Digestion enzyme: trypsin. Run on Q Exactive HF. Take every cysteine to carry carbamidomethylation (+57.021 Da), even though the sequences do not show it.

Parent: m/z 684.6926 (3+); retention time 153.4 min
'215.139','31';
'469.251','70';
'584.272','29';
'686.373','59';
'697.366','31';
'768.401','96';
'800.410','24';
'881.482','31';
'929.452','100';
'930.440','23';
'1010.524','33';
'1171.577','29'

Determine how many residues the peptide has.
18 amino acid residues.

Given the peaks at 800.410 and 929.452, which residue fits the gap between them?
Gap of 129.042 observed, consistent with residue mass 129.043 for glutamate (E).

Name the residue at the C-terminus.
Lysine (K).

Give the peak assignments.
469.251 -> y4; 584.272 -> y5; 697.366 -> y6; 768.401 -> y7; 881.482 -> y8; 1010.524 -> y9; 686.373 -> b6; 800.410 -> b7; 929.452 -> b8; 1171.577 -> b10

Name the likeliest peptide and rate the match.
KLESDINELEIALDHANK (99%)

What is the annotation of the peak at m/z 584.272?
The ion y5 accounts for m/z 584.272: the last 5 residues (DHANK), charge 1+.

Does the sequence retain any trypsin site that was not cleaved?
Yes; the enzyme missed 1, after K1.